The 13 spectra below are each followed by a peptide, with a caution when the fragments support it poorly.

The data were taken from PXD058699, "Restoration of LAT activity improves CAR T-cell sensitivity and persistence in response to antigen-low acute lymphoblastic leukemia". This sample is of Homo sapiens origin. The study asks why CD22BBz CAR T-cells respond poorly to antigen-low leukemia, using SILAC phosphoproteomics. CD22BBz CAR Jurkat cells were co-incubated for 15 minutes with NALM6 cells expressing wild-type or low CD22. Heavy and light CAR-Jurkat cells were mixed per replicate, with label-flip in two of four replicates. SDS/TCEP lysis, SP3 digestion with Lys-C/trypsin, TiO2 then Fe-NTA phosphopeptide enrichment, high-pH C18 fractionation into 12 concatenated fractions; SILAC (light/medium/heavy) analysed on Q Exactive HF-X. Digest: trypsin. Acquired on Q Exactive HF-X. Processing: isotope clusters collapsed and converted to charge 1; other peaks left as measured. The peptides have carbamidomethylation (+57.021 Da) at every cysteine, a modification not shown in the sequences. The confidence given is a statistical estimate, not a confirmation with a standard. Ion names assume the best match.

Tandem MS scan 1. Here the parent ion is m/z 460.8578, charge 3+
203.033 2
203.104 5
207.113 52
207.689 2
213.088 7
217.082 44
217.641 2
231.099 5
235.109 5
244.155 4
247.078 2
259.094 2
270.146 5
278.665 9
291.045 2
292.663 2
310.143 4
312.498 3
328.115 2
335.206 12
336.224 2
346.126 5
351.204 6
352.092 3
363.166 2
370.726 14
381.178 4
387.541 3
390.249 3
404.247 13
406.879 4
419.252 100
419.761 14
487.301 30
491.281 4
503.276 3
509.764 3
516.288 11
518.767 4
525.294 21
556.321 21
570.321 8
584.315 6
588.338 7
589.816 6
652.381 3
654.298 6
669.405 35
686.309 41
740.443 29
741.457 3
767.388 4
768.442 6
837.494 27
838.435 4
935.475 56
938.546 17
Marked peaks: -
Proposed peptides: no peptide assigned

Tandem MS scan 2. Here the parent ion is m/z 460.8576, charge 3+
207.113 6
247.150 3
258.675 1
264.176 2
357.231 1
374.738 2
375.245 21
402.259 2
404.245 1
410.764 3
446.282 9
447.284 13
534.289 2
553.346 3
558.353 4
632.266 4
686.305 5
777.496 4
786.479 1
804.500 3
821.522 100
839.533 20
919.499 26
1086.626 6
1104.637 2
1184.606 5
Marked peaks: -
Proposed peptides: no confident match

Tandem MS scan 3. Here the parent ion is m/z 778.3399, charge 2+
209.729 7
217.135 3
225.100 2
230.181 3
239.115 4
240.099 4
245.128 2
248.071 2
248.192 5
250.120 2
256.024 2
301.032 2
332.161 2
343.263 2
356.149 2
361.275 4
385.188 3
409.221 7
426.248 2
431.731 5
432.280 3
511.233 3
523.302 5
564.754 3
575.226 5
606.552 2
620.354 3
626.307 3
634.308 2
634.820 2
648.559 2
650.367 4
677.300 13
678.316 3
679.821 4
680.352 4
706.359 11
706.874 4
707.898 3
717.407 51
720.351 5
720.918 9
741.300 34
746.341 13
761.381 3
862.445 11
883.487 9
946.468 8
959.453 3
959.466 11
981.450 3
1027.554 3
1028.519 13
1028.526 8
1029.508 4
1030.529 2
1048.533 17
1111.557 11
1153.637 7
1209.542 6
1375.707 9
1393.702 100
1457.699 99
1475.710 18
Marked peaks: -
Proposed peptides: unidentified

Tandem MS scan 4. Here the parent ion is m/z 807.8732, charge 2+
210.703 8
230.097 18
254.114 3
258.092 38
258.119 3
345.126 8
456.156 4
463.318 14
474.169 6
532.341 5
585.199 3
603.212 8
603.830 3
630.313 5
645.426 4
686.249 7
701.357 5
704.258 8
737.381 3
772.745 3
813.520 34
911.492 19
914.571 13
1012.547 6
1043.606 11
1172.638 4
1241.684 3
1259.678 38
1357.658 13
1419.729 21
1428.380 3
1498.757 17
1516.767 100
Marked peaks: -
Proposed peptides: no peptide assigned

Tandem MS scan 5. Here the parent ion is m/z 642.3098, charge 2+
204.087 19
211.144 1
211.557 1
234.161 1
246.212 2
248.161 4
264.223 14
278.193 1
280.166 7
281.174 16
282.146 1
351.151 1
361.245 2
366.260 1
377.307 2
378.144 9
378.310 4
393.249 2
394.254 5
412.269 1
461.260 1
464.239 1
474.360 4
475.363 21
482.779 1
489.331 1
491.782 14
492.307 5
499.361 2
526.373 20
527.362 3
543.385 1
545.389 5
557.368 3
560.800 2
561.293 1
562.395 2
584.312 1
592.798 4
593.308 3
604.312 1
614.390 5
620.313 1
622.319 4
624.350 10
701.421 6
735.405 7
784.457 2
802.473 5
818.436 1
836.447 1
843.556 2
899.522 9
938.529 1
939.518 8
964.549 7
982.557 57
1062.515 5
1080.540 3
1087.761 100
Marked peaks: -
Proposed peptides: no confident match

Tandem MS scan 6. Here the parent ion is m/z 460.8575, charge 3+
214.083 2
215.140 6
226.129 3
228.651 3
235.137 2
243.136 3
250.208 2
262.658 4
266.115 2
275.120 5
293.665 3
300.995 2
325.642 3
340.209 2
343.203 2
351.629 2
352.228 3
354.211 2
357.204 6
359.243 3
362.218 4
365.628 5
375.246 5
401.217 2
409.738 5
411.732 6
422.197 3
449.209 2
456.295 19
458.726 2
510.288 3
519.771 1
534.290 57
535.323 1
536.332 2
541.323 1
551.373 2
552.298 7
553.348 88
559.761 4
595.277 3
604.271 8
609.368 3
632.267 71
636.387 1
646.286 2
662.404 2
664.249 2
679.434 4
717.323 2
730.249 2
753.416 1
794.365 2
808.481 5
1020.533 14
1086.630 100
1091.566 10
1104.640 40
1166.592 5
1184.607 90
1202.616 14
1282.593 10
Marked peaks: -
Proposed peptides: unassigned

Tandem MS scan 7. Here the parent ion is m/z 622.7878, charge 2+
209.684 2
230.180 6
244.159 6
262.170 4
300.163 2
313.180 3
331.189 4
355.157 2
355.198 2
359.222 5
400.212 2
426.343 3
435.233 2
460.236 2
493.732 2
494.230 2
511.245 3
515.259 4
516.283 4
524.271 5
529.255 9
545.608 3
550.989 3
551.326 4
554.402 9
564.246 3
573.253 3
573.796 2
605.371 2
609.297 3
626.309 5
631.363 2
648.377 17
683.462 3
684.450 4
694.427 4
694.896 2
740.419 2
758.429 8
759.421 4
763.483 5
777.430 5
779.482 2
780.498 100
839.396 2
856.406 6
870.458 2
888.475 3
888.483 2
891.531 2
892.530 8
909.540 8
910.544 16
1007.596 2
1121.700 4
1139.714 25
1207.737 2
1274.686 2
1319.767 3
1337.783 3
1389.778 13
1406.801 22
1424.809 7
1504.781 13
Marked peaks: -
Proposed peptides: unassigned

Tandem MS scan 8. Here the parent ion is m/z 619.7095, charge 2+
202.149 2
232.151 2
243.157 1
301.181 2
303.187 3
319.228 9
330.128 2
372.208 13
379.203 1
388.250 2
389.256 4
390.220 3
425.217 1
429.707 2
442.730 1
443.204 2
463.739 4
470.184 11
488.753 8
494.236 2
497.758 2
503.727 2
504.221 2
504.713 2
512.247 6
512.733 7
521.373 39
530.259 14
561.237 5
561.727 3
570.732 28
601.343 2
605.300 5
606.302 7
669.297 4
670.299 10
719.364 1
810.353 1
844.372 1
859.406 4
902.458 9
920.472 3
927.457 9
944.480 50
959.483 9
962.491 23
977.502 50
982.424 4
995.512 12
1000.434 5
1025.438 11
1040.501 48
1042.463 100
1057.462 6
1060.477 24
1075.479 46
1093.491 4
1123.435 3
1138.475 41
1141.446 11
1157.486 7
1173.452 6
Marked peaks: -
Proposed peptides: unassigned

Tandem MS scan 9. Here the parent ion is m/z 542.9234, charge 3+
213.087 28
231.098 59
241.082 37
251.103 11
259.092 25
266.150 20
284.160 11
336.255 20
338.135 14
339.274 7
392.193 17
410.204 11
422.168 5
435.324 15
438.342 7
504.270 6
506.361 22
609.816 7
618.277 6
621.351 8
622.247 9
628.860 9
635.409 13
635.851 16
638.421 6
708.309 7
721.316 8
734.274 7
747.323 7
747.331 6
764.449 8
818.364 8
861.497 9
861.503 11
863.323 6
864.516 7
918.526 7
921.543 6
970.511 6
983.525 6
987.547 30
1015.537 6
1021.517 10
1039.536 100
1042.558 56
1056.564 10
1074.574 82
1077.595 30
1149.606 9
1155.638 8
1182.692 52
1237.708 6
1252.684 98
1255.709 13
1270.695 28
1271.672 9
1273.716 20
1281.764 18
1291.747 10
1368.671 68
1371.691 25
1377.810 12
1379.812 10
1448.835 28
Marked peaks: -
Proposed peptides: unknown

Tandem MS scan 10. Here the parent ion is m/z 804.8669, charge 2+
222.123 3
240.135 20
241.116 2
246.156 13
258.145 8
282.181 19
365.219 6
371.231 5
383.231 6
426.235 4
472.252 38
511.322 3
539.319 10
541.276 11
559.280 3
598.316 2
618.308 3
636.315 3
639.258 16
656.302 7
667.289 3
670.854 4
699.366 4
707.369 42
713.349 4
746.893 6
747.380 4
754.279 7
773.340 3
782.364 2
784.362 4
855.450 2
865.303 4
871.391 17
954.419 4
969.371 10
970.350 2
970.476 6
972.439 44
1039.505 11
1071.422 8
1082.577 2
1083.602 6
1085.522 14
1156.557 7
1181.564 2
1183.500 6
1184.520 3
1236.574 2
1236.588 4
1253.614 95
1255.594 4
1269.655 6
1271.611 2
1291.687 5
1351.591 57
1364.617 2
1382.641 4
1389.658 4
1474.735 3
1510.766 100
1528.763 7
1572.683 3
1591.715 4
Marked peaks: -
Proposed peptides: none found

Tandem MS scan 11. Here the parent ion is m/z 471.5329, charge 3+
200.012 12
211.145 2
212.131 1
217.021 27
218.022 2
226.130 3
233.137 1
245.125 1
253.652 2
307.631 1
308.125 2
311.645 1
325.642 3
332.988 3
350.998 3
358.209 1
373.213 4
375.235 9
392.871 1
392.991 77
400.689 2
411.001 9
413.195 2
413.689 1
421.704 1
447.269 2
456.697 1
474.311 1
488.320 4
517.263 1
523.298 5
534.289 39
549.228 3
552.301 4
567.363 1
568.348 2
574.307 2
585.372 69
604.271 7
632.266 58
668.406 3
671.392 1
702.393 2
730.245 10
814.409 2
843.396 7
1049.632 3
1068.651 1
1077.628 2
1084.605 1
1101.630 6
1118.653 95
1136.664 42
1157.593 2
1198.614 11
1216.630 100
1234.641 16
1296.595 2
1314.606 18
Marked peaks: -
Proposed peptides: unassigned

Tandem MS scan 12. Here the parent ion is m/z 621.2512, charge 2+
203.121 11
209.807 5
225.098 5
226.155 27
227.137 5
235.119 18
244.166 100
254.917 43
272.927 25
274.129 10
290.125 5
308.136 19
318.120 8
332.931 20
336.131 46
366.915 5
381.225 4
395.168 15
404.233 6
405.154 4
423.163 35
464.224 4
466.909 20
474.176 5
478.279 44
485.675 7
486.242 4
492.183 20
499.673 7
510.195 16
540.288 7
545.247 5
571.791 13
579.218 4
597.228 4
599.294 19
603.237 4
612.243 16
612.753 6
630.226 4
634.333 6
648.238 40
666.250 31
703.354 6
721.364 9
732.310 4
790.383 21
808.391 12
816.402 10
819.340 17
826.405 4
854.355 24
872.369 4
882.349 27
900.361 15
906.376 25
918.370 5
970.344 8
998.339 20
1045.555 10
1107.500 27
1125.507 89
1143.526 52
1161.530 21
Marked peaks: 225.10 = internal SH; 226.16 = y2-H2O+; 227.14 = y2-NH3+; 235.12 = internal PH; 244.17 = y2+; 308.14 = a3+; 318.12 = b3-H2O+; 336.13 = b3+; 381.23 = y3+; 395.17 = a4+; 405.15 = b4-H2O+; 423.16 = b4+; 478.28 = y4+; 492.18 = b5-H2O+; 499.67 = b9++; 510.20 = b5+; 579.22 = b6-H2O+; 597.23 = b6+; 612.24 = parent-H2O++; 634.33 = y6-H3PO4+; 666.25 = b7-H3PO4+; 721.36 = y7-H3PO4+; 732.31 = y6+; 808.39 = y8-H3PO4+; 819.34 = y7+; 900.36 = b9-H3PO4+; 906.38 = y8+; 970.34 = a9+; 998.34 = b9+
Proposed peptides:
1. (-17.03)-QSHSSSS(+79.97)PHPK	secure
Molecular formula: C48H73N16O21P
Precursor error: +0.4 ppm
Explained intensity: 49%

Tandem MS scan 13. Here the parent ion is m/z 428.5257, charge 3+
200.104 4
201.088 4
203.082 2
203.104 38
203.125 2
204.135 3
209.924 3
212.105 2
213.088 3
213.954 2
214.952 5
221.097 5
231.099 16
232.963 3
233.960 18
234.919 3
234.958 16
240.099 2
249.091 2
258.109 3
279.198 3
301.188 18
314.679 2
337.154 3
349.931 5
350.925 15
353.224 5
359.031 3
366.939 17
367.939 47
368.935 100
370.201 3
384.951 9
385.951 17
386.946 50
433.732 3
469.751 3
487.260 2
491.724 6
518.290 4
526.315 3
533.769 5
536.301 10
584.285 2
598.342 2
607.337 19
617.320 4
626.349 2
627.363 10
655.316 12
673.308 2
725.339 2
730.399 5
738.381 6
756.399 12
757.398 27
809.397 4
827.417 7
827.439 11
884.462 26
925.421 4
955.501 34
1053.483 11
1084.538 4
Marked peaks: 200.10 = internal AGA; 203.10 = a2+; 204.14 = y2+; 213.09 = b2-H2O+; 231.10 = b2+; 240.10 = internal EAG-H2O; 258.11 = internal EAG; 301.19 = y3+; 491.72 = y9++; 526.32 = y5-H3PO4+; 627.36 = y6-H3PO4+; 725.34 = y6+; 756.40 = y7-H3PO4+; 827.44 = y8-H3PO4+; 884.46 = y9-H3PO4+; 925.42 = y8+; 955.50 = y10-H3PO4+; 1053.48 = y10+; 1084.54 = y11-H3PO4+
Proposed peptides:
1. TEAGAETRS(+79.97)PGK	probable
2. TEAGAET(+79.97)RSPGK	outside chance
The doubt is over which residue is modified.
Molecular formula: C48H83N16O23P
Precursor error: -0.1 ppm
Explained intensity: 31%